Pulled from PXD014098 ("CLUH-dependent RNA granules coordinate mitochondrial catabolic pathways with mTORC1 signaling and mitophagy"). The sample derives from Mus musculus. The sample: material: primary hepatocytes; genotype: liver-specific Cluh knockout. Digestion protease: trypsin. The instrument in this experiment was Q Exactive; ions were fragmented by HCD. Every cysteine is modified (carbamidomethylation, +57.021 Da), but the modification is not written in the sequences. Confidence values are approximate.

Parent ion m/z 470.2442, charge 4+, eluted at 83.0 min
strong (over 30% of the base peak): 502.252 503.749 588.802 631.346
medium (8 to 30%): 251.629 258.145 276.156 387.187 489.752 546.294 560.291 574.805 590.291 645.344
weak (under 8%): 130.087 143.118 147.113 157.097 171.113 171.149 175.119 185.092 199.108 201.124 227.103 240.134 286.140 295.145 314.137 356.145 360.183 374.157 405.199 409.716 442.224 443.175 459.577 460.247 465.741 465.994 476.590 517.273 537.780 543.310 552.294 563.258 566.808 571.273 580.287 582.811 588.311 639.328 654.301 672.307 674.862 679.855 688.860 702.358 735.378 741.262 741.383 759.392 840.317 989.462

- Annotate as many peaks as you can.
  130.09 -> y1-NH3 | 143.12 -> int(GL-CO) | 147.11 -> y1 | 157.10 -> int(SP-CO) | 171.11 -> int(GL) | 185.09 -> int(SP) | 199.11 -> int(PE-CO) | 201.12 -> int(LS) | 227.10 -> int(PE) | 251.63 -> y4++ | 258.15 -> y2-H2O | 276.16 -> y2 | 286.14 -> y5-H2O++ | 295.15 -> y5++ | 314.14 -> int(SPE) | 356.15 -> int(PEE) | 360.18 -> b5++ | 387.19 -> y3-H2O | 405.20 -> y3 | 409.72 -> b6++ | 443.18 -> int(SPEE) | 459.58 -> b12+++ | 465.74 -> prec-H2O++++ | 465.99 -> prec-H2O++++ isotope | 502.25 -> y4 | 503.75 -> b8++ | 560.29 -> b9++ | 563.26 -> b4 | 571.27 -> y5-H2O | 580.29 -> b10-NH3++ | 588.80 -> b10++ | 645.34 -> b11++ | 679.86 -> b12-H2O++ | 688.86 -> b12++ | 741.38 -> y7-H2O | 759.39 -> y7 | 989.46 -> b8-NH3

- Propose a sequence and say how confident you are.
  RYNERVMGLGLSPEEK
Probability: 99%

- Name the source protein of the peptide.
  Apoptosis-inducing factor 1, mitochondrial (Aifm1, Q9Z0X1), residues 93 to 108.

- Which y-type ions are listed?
  y1, y2, y3, y4, y5 and y7.

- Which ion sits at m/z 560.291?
  The peak at m/z 560.291 is b9++: the first 9 residues (RYNERVMGL), charge 2+.

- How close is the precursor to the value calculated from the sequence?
  The error is +0.6 ppm relative to the theoretical m/z of 470.2439.